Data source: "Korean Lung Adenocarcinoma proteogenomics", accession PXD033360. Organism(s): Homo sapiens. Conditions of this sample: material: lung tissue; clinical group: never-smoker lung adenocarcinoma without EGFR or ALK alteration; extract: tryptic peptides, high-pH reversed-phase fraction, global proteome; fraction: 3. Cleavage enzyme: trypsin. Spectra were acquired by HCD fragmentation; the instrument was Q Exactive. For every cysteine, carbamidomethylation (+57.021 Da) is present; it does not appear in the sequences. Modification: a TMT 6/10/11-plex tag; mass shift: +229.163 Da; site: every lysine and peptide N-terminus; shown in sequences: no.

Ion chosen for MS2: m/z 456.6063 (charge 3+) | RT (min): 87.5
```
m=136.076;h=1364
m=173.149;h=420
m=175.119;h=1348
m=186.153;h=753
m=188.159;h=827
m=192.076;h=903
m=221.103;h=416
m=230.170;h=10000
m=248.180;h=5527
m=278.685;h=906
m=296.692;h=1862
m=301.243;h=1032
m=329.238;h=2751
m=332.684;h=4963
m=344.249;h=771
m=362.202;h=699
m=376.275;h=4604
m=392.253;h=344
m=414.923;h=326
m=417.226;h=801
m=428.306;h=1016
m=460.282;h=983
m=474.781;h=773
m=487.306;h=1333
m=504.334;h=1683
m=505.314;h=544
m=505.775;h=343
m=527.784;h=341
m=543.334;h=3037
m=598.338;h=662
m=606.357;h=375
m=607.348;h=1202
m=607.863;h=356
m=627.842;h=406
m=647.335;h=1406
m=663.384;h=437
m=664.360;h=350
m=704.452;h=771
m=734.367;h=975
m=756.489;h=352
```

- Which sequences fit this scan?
  RYDSLQK
Conf.: high, 85%
Not ruled out: anything else - very low, 15%

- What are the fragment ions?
  Y immonium at 136.08 | tag ion at 230.17 | b3++ at 332.68 | y1+ at 376.28 | y2-NH3+ at 487.31 | y2+ at 504.33 | b3-NH3+ at 647.34 | b3+ at 664.36 | y4+ at 704.45 | b4-NH3+ at 734.37

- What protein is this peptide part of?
  Centrosomal protein of 85 kDa (CEP85, Q6P2H3), residues 575 to 581.

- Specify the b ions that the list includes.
  b3.

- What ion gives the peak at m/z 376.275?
  The ion y1+ accounts for m/z 376.275: the last residue (K), charge 1+.